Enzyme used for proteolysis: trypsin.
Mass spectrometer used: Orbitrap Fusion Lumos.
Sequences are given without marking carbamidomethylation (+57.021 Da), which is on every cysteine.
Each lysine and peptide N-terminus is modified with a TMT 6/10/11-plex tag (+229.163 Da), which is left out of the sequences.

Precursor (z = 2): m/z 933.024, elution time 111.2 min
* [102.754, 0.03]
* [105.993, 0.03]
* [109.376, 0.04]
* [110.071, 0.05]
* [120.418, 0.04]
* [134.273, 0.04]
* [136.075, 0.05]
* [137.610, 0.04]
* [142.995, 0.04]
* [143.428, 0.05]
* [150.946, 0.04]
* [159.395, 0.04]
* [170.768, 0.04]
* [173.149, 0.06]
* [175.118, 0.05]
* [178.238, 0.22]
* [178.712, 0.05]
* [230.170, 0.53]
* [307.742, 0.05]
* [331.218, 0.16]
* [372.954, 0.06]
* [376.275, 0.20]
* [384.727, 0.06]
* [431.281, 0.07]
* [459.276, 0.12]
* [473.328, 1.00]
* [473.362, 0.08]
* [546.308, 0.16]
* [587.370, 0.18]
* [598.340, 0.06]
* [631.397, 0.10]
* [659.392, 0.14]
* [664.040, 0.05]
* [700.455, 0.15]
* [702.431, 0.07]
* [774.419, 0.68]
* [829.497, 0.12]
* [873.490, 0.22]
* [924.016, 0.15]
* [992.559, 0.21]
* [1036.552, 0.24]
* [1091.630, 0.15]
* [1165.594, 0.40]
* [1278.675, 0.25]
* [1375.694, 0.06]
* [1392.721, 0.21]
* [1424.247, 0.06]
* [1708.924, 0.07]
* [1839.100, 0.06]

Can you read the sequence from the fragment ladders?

The neutral mass is 1864.033 Da for the 2+ precursor at m/z 933.024.

y series | from C-terminus | start H2O + H+ (19.018):
y1 376.275: +357.257 = K(+229.16)
y2 473.328: +97.053 = P
y3 587.370: +114.042 = N
y4 700.455: +113.085 = L/I
y5 829.497: +129.042 = E
y6 992.559: +163.062 = Y
y7 1091.630: +99.071 = V
Subtract the last y ion from the whole peptide (MH+): 773.41 = an unresolved gap

Start at 1.007 (a proton) and follow the b series from the N-terminus:
b1 331.218: +330.211 = T with the terminal +229.16
b2 459.276: +128.058 = Q
b3 546.308: +87.032 = S
b4 659.392: +113.084 = L/I
b5 774.419: +115.027 = D
b6 873.490: +99.071 = V
b7 1036.552: +163.062 = Y
b8 1165.594: +129.042 = E
b9 1278.675: +113.081 = L/I
b10 1392.721: +114.046 = N
Subtract the last b ion from the whole peptide (MH+, less water): 454.31 = a gap consistent with K(+229.16) + P

The match is TQSLDVYELNPK (calculated mass 1864.035 Da). Caveat: nothing in these steps tells L from I.

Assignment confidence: 0.99
Identified fragments: 136.075 [imm. Y], 230.170 [tag ion], 331.218 [b1], 376.275 [y1], 431.281 [a2], 459.276 [b2], 473.328 [y2], 546.308 [b3], 587.370 [y3], 631.397 [a4], 659.392 [b4], 700.455 [y4], 774.419 [b5], 829.497 [y5], 873.490 [b6], 924.016 [p-18^2], 992.559 [y6], 1036.552 [b7], 1091.630 [y7], 1165.594 [b8], 1278.675 [b9], 1375.694 [b10-17], 1392.721 [b10]